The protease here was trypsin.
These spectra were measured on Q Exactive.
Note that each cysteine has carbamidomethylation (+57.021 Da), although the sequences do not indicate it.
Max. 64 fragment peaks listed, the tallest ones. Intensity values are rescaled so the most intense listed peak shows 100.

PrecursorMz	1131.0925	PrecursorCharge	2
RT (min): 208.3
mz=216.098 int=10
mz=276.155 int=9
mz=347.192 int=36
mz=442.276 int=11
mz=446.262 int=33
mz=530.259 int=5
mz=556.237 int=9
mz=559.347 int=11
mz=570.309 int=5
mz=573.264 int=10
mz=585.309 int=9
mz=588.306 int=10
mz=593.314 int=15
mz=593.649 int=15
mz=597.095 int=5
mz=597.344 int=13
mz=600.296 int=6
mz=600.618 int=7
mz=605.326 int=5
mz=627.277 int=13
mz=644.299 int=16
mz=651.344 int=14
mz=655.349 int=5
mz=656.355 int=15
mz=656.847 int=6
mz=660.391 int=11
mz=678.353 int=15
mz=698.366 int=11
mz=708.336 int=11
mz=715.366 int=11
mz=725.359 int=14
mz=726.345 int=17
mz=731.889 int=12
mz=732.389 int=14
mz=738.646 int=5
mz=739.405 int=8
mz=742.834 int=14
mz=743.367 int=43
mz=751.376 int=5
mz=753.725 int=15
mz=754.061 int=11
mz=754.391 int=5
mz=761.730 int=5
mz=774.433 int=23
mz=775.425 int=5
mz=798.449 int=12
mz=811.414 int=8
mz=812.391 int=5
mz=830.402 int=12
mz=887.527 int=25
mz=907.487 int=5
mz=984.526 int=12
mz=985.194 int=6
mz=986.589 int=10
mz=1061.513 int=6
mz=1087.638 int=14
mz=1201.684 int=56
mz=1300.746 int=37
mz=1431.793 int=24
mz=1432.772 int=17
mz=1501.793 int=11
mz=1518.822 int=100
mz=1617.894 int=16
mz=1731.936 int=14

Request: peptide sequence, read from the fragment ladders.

The neutral mass of the precursor (m/z 1131.0925, 2+) is 2260.170 Da.

The y ions, taken from the C-terminus, build up from water plus a proton (19.018):
y2 276.155: +257.137 = possibly E + K, or R + T (order not shown)
y3 347.192: +71.037 = A
y4 446.262: +99.070 = V
y5 559.347: +113.085 = L/I
y6 660.391: +101.044 = T
y7 774.433: +114.042 = N
y8 887.527: +113.094 = L/I
y9 986.589: +99.062 = V
y10 1087.638: +101.049 = T
y11 1201.684: +114.046 = N
y12 1300.746: +99.062 = V
y13 1431.793: +131.047 = M
y14 1518.822: +87.029 = S
y15 1617.894: +99.072 = V
y16 1731.936: +114.042 = N
MH+ minus the last y ion: 529.24 = a gap that this step does not resolve

The b ladder begins at 1.007 (a proton) and is read from the N-terminus:
b(n) 530.259: +529.252 = a gap that this step does not resolve
b(n) 644.299: +114.040 = N
b(n) 743.367: +99.068 = V
b(n) 830.402: +87.035 = S

What the steps support is [gap 529.252]NVSMVNTVLNTLVA[gap 257.137]; they leave the rest open. I and L are not distinguished.

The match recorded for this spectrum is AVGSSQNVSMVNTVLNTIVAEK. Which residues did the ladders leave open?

AVGSSQ accounts for the 529.252 gap (calc. 529.250).
EK accounts for the 257.137 gap (calc. 257.138).
Calculated mass 2260.173 Da; observed 2260.170 Da.

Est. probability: 0.99
Interpreted peaks: 216.098 -> int. SQ; 276.155 -> y2; 347.192 -> y3; 446.262 -> y4; 530.259 -> b6; 559.347 -> y5; 627.277 -> b7-NH3; 644.299 -> b7; 660.391 -> y6; 725.359 -> b8-H2O; 726.345 -> b8-NH3; 743.367 -> b8; 774.433 -> y7; 812.391 -> b9-H2O; 830.402 -> b9; 887.527 -> y8; 986.589 -> y9; 1087.638 -> y10; 1201.684 -> y11; 1300.746 -> y12; 1431.793 -> y13; 1501.793 -> y14-NH3; 1518.822 -> y14; 1617.894 -> y15; 1731.936 -> y16